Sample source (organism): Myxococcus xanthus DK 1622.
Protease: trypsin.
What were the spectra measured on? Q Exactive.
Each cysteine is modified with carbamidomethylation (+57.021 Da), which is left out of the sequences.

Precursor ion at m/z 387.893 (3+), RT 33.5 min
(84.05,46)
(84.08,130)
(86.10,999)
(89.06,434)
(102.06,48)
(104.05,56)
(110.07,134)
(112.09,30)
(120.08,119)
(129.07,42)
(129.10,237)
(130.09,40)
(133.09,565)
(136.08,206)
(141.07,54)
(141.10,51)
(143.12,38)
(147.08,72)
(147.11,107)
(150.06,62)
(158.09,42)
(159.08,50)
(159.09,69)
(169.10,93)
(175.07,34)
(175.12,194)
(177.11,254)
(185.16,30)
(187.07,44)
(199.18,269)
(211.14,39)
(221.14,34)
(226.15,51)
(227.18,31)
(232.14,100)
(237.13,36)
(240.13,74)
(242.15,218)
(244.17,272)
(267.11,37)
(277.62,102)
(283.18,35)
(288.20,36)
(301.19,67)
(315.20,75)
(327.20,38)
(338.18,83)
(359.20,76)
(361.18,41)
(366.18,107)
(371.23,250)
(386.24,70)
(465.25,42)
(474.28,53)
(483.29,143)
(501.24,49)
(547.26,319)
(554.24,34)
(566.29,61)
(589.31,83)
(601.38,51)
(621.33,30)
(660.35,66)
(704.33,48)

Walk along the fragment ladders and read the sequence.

Since the precursor at m/z 387.893 has charge 3+, its neutral mass is 1160.657 Da.

y ladder, read from the C-terminal end, beginning with water plus a proton (19.018):
y1 147.11: +128.09 = K
y2 244.17: +97.06 = P
y3 315.20: +71.03 = A
y4 386.24: +71.04 = A
y5 483.29: +97.05 = P
Interval from the last y ion to the full peptide (MH+): 678.37 = a gap that this step does not resolve

Take a proton (1.007) as the start and read the b series from the N-terminus:
b(n) 366.18: +365.17 = a gap that this step does not resolve
b(n) 465.25: +99.07 = V
b(n) 566.29: +101.04 = T

Joining the ladders at b 566.29 and y 483.29: 113.09 = L/I

Partial sequence: <gap 365.17>VTLPAAPK. Each L may be isoleucine.

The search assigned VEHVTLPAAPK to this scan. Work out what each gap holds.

Gap 365.17 -> VEH (365.170)
Its calculated mass is 1160.655 Da, and the precursor gives 1160.657.

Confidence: 0.99
Fragment ions:
  147.11 y1
  244.17 y2
  315.20 y3
  386.24 y4
  483.29 y5
  242.15 y5^2
  366.18 b3
  465.25 b4
  566.29 b5
  129.10 y1-H2O
  130.09 y1-NH3
  226.15 y2-H2O
  338.18 a3
  240.13 PAA internal
  84.05 imm(E-H2O)
  84.08 imm(K-NH3)
  86.10 imm(L/I)
  102.06 imm(E)
  110.07 imm(H)